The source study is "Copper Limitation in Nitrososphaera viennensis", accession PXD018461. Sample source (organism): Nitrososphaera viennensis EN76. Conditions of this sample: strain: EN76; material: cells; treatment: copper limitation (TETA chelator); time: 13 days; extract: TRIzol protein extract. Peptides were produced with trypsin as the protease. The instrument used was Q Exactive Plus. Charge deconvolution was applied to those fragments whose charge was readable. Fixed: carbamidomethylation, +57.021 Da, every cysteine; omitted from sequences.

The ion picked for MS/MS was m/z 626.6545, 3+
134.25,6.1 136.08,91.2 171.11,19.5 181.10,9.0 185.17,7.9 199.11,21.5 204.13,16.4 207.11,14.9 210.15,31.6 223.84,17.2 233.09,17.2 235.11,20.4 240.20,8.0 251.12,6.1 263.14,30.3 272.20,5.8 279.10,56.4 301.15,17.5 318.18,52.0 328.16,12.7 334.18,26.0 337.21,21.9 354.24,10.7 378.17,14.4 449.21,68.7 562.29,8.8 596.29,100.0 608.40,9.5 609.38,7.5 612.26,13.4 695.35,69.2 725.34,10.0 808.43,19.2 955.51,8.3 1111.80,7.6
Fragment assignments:
596.29 → y5
136.08 → immonium Y
695.35 → y6
449.21 → internal-DVYA
279.10 → b2
318.18 → y3
263.14 → internal-VY
334.18 → internal-VYA
199.11 → internal-PT
235.11 → internal-YA
171.11 → internal-PT-CO
808.43 → y7
301.15 → y3-NH3
204.13 → y2
207.11 → internal-YA-CO
378.17 → b3
612.26 → b5
725.34 → b6
181.10 → internal-PT-H2O
955.51 → y8
Best match: YDVYAIPTFIVFMNGK, probability 0.99
Mods: none; Elemental formula: C91H132N18O23S; Calculated mass: 1876.9433 Da; Error: -0.9 ppm; Cleavages seen: 10 of 15; Neutral mass: 1876.942 Da; Residues whose order the peaks leave open: Y1-D2, Y4-A5, P7-T8, F12-M13, G15-K16